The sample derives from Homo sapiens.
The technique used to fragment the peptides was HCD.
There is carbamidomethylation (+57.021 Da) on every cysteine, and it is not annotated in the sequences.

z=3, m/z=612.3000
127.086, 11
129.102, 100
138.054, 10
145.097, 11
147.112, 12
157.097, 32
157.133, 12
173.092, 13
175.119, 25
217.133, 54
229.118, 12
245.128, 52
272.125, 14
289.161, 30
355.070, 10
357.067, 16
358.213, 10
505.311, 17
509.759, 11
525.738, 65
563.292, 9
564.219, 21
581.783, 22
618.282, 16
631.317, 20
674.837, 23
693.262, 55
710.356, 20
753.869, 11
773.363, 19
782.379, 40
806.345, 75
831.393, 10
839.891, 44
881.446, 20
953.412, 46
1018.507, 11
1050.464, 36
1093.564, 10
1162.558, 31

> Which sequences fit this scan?
[Carbamyl]-LDGSASVGSHNFDTTKR
Probability correct: 0.90
Competing matches: none found

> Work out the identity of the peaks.
129.102: a1; 157.097: b1; 175.119: y1; 272.125: b2; 505.311: y4; 509.759: y8++; 525.738: b11-H2O++; 581.783: y10++; 631.317: y11++; 674.837: y12++; 710.356: y13++; 753.869: y14++; 782.379: y15++; 839.891: y16++; 881.446: y7; 1018.507: y8; 1050.464: b11-H2O; 1162.558: y10

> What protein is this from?
Collagen alpha-1(VI) chain (COL6A1, P12109), residues 834 to 850.